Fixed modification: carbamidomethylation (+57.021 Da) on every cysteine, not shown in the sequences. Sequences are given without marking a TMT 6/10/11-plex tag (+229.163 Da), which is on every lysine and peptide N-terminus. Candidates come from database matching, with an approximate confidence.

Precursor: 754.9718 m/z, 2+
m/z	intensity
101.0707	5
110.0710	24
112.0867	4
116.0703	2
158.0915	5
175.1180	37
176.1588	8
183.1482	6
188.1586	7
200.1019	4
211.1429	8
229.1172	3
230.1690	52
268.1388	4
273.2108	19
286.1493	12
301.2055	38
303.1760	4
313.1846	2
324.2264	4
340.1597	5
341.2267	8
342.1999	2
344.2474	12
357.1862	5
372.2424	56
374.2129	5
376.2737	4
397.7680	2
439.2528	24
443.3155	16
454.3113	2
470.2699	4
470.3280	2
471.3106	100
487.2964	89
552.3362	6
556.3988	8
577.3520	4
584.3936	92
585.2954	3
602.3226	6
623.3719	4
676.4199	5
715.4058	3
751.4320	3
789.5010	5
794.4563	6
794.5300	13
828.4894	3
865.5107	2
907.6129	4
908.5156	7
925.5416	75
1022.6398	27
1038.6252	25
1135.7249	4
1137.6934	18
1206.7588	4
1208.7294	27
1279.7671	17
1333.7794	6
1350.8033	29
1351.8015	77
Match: AAVIPLLDLAQR
Confidence: confident
Modified residues: only the fixed ones | Theoretical neutral mass: 1507.9289 Da | Precursor mass error: +0.1 ppm | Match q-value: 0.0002 | Source protein: NADH dehydrogenase [ubiquinone] flavoprotein 2, mitochondrial (NEMVEDRAFT_v1g90754, A7RRK0) | Taxon: Nematostella vectensis | Order not fixed by the main ion series: none
Assignments: 175.1180 is y1; 303.1760 is y2; 374.2129 is y3; 487.2964 is y4; 602.3226 is y5; 715.4058 is y6; 828.4894 is y7; 925.5416 is y8; 1038.6252 is y9; 1137.6934 is y10; 1208.7294 is y11; 301.2055 is b1; 372.2424 is b2; 471.3106 is b3; 584.3936 is b4; 794.5300 is b6; 907.6129 is b7; 1022.6398 is b8; 1135.7249 is b9; 1206.7588 is b10; 158.0915 is y1-NH3; 286.1493 is y2-NH3; 357.1862 is y3-NH3; 470.2699 is y4-NH3; 585.2954 is y5-NH3; 908.5156 is y8-NH3; 273.2108 is a1; 344.2474 is a2; 443.3155 is a3; 556.3988 is a4; 183.1482 is internal IP-CO; 200.1019 is internal AQ; 211.1429 is internal IP; 229.1172 is internal LD; 313.1846 is internal LAQ; 324.2264 is internal IPL; 342.1999 is internal LLD; 439.2528 is internal PLLD; 552.3362 is internal PLLDL; 623.3719 is internal PLLDLA; 101.0707 is immonium Q; 112.0867 is immonium R-NH3; 230.1690 is whole tag

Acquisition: The sample was prepared from Nematostella vectensis. Recorded for this sample: material: decellularized mesoglea (extracellular matrix). Proteins were digested with trypsin. Instrument = Q Exactive.